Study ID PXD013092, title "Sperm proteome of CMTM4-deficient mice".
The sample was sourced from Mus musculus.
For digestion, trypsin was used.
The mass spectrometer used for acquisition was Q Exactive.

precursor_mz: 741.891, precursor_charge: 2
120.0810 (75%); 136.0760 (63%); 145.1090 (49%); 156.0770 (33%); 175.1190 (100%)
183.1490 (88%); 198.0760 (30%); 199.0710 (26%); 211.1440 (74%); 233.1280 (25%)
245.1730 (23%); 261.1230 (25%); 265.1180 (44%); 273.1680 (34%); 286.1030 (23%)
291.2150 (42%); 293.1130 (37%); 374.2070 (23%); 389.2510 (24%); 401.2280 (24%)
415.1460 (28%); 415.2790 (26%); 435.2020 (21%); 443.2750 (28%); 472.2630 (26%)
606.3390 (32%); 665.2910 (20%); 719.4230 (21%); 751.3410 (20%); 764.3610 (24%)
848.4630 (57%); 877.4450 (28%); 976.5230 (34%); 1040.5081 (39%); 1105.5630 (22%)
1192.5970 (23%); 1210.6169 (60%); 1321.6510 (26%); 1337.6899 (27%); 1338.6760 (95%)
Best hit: [+144.1021]-QGLYLVTEMER 0.99
Formula: C62[13C]3H107N16[15N]O20S
Share of listed intensity explained: 39%
Bonds covered: 7 of 10
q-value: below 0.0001
From protein: Neuroblastoma amplified sequence (Nbas, E9Q411)
Location: 490-500
Measured neutral mass: 1481.767 Da
Annotation:
- 175.1190: y1 +R
- 435.2020: y3 +ME
- 665.2910: y5 +TE
- 764.3610: y6 +V
- 877.4450: y7 +L
- 1040.5081: y8 +Y
- 1210.6169: y10 +GL
- 273.1680: b1 +[+144.1021]-Q
- 443.2750: b3 +GL
- 606.3390: b4 +Y
- 719.4230: b5 +L
- 1192.5970: y10-H2O
- 245.1730: a1
- 415.2790: a3
- 136.0760: immonium Y
- 145.1090: cleaved tag